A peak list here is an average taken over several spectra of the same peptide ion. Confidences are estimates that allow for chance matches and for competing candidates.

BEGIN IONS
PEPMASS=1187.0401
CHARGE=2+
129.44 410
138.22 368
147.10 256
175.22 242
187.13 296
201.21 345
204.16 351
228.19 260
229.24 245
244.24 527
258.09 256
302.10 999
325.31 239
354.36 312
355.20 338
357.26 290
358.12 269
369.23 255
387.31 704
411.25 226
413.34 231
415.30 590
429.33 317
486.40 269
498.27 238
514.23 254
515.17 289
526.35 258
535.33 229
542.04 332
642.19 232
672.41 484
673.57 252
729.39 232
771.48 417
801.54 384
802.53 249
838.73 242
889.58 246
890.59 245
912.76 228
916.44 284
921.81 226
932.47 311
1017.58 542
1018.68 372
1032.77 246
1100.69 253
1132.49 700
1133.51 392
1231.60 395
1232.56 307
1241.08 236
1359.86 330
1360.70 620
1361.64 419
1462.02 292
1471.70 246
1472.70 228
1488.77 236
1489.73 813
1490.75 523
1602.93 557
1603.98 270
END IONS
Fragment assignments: 147.10 -> y(1); 244.24 -> y(2); 535.33 -> y(4); 672.41 -> y(5); 801.54 -> y(6); 916.44 -> y(7); 1017.58 -> y(8); 1132.49 -> y(9); 1231.60 -> y(10); 1360.70 -> y(11); 1489.73 -> y(12); 1602.93 -> y(13); 187.13 -> b(2); 302.10 -> b(3); 415.30 -> b(4); 514.23 -> b(5); 771.48 -> b(7); 354.36 -> y(3)-H2O; 1471.70 -> y(12)-H2O; 387.31 -> a(4); 486.40 -> a(5); 673.57 -> y(5) M+1; 802.53 -> y(6) M+1; 1018.68 -> y(8) M+1; 1133.51 -> y(9) M+1; 1232.56 -> y(10) M+1; 1361.64 -> y(11) M+1; 1490.75 -> y(12) M+1; 1603.98 -> y(13) M+1
What it could be:
  GEDIVQEIEEVDTDEHYQPK	firm, 99%
Molecular formula: C101H153N25O41 | Theoretical neutral mass: 2372.0656 Da | Explained intensity: 57% | Order taken from the database: G1-E2, Q6-E7, Y17-Q18

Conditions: organism=Zea mays. Which fragmentation method? HCD. Expect fragment mass errors of up to 0.5 m/z.